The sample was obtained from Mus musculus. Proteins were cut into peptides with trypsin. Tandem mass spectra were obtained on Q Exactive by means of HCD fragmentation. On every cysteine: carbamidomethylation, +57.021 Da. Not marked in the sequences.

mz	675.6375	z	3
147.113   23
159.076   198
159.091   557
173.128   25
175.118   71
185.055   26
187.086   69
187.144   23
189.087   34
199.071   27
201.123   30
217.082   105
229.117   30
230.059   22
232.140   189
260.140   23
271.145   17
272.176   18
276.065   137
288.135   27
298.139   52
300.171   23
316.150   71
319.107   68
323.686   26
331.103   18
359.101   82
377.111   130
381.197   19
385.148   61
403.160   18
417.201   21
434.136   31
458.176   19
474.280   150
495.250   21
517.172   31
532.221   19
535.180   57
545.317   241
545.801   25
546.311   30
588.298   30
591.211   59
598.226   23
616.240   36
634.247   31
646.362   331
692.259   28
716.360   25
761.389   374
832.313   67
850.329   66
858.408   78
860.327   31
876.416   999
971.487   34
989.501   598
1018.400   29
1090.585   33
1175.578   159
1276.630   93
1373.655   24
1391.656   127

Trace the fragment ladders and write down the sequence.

The precursor is at m/z 675.6375, its charge is 3+, and its neutral mass is 2023.891 Da.

y series, C-terminal residue first, counted from water plus a proton (19.018):
y1 175.118: +156.100 = R
y2 232.140: +57.022 = G
y ion 474.280: +242.140 = a gap that fits E + L/I, or K + N (order open)
y ion 545.317: +71.037 = A
y ion 646.362: +101.045 = T
y ion 761.389: +115.027 = D
y ion 876.416: +115.027 = D
y ion 989.501: +113.085 = L/I
y ion 1175.578: +186.077 = W
y ion 1276.630: +101.052 = T
y ion 1391.656: +115.026 = D
From the last y ion to the whole peptide (MH+): 633.24 = an unresolved gap

With a proton (1.007) as the starting point, the b ladder from the N-terminus reads:
b2 159.076: +158.069 = a gap that fits A + S, or G + T (order open)
b3 319.107: +160.031 = C(+57.02)
b4 434.136: +115.029 = D
b5 535.180: +101.044 = T
b6 634.247: +99.067 = V
b8 850.329: +216.082 = a gap that fits D + T, or E + S (order open)

Together the steps give [gap 158.069]CDTVDTWLDDTA[gap 242.140]GR, with each open stretch written as its mass. Read L as L or I.

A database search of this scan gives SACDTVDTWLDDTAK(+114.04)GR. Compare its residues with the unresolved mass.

158.069 Da is SA, whose residues add up to 158.069.
242.140 Da is K(+114.04), whose residues add up to 242.138.
Whole peptide: calculated 2023.891 Da, measured 2023.891.

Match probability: 99%
Peak labels: b2 (159.076), imm W (159.091), int. TV-CO (173.128), y1 (175.118), int. DT-CO (189.087), int. DT-H2O (199.071), int. TV (201.123), int. DT (217.082), int. LD (229.117), y2 (232.140), int. TW-CO (260.140), int. WL-CO (272.176), int. CD (276.065), int. TW (288.135), int. DTV-H2O (298.139), int. WL (300.171), int. DTV (316.150), b3 (319.107), y5^2 (323.686), int. CDT-H2O (359.101), int. CDT (377.111), y6^2 (381.197), int. DTW-H2O (385.148), int. DTW (403.160), int. TVDT (417.201), b4 (434.136), y3 (474.280), y8^2 (495.250), b5-H2O (517.172), b5 (535.180), y4 (545.317), y9^2 (588.298), b6-H2O (616.240), b6 (634.247), y5 (646.362), y6 (761.389), b8-H2O (832.313), b8 (850.329), y7-H2O (858.408), y7 (876.416), y8-H2O (971.487), y8 (989.501), b9-H2O (1018.400), y9 (1175.578), y10 (1276.630), y11-H2O (1373.655), y11 (1391.656)